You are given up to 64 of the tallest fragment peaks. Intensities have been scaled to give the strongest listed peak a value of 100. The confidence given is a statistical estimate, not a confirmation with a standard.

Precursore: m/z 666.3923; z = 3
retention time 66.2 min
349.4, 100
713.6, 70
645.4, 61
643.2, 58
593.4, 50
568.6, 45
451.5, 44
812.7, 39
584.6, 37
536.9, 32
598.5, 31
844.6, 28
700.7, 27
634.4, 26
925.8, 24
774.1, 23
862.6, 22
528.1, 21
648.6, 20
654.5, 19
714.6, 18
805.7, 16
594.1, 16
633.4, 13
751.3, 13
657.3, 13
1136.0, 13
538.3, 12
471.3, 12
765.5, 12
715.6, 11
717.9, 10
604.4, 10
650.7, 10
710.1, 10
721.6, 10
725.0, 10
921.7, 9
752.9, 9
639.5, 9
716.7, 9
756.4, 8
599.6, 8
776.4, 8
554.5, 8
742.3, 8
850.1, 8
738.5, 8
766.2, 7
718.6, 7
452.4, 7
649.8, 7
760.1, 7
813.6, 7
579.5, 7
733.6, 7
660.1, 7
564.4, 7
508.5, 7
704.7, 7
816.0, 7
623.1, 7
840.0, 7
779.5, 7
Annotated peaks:
451.5: y1 +K[+304.2071]
598.5: y2 +F
713.6: y3 +D
812.7: y4 +V
1136.0: y7 +PIL
568.6: y7(2+)
733.6: b4
862.6: b5 +E
536.9: b7(2+) +PI
593.4: b8(2+) +L
643.2: b9(2+) +V
700.7: b10(2+) +D
774.1: b11(2+) +F
844.6: b5-18
528.1: b7-18(2+)
584.6: b8-18(2+)
925.8: y5 or y11-18(2+)
452.4: y1 isotope
599.6: y2 isotope
714.6: y3 isotope
813.6: y4 isotope
Leading candidate: EGNK[+304.2071]EPILVDFK[+304.2071]
How sure: 99%
Modified residues: a TMTpro tag on K4 and a TMTpro tag on K12
Chemical formula: C79[13C]14H151N17[15N]4O26
Precursor error: +3.0 ppm
Explained intensity: 51%
Cleavages seen: 7 of 11
Protein: Protein SON (SON, P18583)
Measured neutral mass: 1996.155 Da
Residues the ladder does not order: E1-K4, P6-I7

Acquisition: Biological source: Homo sapiens. The study maps protein targets of stereochemically defined, alkyne-tagged tryptoline acrylamide electrophiles (stereoprobes) in human cancer cells. It combines protein-directed and cysteine-directed activity-based protein profiling of compound-treated cells. Each run appears to combine several compound treatments in one multiplexed sample. Conditions of this sample: strain: Ramos; material: cells. Protease for the digest: trypsin. The method of fragmentation was CID. The fragment scans are low resolution (about ±0.5 m/z).